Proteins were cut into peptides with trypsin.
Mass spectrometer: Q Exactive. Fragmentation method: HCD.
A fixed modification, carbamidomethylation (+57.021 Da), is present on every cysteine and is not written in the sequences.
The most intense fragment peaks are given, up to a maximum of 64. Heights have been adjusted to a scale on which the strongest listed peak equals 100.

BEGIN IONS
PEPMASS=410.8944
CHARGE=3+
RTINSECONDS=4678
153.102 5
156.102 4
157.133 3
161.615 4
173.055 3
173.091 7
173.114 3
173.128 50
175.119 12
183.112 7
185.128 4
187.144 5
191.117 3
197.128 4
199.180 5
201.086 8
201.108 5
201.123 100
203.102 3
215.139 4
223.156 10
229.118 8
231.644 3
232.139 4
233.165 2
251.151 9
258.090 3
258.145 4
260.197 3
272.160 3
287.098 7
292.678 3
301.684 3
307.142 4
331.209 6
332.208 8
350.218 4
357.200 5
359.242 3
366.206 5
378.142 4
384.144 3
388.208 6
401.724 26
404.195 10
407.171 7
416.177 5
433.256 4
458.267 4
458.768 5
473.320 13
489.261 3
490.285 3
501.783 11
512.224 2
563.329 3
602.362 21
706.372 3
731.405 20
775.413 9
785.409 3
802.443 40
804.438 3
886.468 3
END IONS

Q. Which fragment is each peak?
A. LA-CO internal (157.133), AE-CO internal (173.091), y1 (175.119), LA internal (185.128), AE internal (201.086), a2 (201.123), b2 (229.118), SLA internal (272.160), y5-H2O++ (292.678), y5++ (301.684), y6-H2O++ (357.200), y6++ (366.206), y7++ (401.724), y8++ (458.267), y4 (473.320), y9++ (501.783), y5 (602.362), y6 (731.405), y7-NH3 (785.409), y7 (802.443)

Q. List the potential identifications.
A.
1) DLSLAEEGLKR	0.99

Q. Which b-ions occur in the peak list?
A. b2.

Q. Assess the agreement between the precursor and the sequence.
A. Since the calculated m/z is 410.8945, the error works out to -0.2 ppm.

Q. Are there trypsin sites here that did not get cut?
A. missed=1; after K10.